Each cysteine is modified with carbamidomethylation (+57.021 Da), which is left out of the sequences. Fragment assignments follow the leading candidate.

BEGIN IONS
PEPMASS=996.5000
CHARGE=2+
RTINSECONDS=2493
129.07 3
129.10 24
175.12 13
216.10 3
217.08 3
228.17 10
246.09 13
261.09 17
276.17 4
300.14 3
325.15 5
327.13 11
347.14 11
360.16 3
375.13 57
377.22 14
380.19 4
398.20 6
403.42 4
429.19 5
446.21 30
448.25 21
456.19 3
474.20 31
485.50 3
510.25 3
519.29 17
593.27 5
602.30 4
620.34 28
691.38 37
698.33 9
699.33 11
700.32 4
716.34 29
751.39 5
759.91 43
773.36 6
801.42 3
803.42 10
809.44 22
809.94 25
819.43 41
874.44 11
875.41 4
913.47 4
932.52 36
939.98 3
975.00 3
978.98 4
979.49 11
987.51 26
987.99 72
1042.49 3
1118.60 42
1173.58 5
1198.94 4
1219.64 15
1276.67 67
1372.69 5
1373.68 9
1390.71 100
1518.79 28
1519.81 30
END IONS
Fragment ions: y1 +R (175.12), y2 +T (276.17), y3 +T (377.22), y4 +A (448.25), y5 +A (519.29), y6 +T (620.34), y7 +A (691.38), y8 +Q (819.43), y9 +L (932.52), y10 +W (1118.60), y11 +T (1219.64), y12 +G (1276.67), y13 +N (1390.71), y14 +K (1518.79), y14²⁺ (759.91), b5 (602.30), b10 (1173.58), b12 +QA (1372.69), y8-H2O (801.42), y13-NH3 (1373.68), y14-NH3²⁺ (751.39), b6-NH3 (699.33), b9-H2O (1042.49), p-H2O²⁺ (987.51), p-NH3²⁺ (987.99), y14 isotope (1519.81)
Candidates, best first:
* EGMRKNGTWLQATAATTR [90%]
Mods: none
Elemental formula: C83H138N28O27S
Theoretical neutral mass: 1991.0007 Da
Error: -7.6 ppm
Share of listed intensity explained: 63%
Protein: Diphthine methyltransferase (DPH7, Q9BTV6)
Location: 401-418
Order not fixed by the main ion series: E1-R4

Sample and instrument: The sample was sourced from Homo sapiens. Precursors were fragmented using HCD.